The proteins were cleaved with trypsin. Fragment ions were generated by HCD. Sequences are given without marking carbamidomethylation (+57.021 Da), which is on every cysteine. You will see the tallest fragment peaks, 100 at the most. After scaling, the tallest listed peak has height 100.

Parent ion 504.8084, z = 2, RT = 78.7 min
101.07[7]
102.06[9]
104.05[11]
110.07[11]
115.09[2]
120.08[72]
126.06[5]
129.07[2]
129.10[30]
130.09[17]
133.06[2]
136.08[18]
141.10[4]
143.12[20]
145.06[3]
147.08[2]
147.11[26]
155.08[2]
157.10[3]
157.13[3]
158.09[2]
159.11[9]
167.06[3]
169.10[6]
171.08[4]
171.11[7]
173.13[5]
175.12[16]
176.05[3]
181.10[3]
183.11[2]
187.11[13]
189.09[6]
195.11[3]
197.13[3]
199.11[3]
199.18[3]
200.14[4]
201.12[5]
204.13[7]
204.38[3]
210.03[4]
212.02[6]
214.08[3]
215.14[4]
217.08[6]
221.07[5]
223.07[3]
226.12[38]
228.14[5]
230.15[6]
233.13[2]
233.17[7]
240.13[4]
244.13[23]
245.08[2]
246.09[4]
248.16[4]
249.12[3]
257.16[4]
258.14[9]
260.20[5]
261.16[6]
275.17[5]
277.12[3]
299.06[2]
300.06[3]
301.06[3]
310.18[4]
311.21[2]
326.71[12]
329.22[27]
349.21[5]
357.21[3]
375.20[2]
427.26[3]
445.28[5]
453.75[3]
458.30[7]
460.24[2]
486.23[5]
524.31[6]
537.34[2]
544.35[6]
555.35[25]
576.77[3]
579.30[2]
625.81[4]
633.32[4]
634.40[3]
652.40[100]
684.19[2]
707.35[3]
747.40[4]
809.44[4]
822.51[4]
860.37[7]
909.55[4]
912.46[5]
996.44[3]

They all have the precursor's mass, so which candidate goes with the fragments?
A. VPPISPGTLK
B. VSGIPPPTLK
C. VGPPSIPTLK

B

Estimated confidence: high
Ions assigned: y1-H2O = 129.10; y1-NH3 = 130.09; y1 = 147.11; a2 = 159.11; b2-H2O = 169.10; b2 = 187.11; b3-H2O = 226.12; b3 = 244.13; y2 = 260.20; y6 2+ = 326.71; a4 = 329.22; b4 = 357.21; y4 = 458.30; y5-H2O = 537.34; y5 = 555.35; y6 = 652.40; y8 = 822.51; y9 = 909.55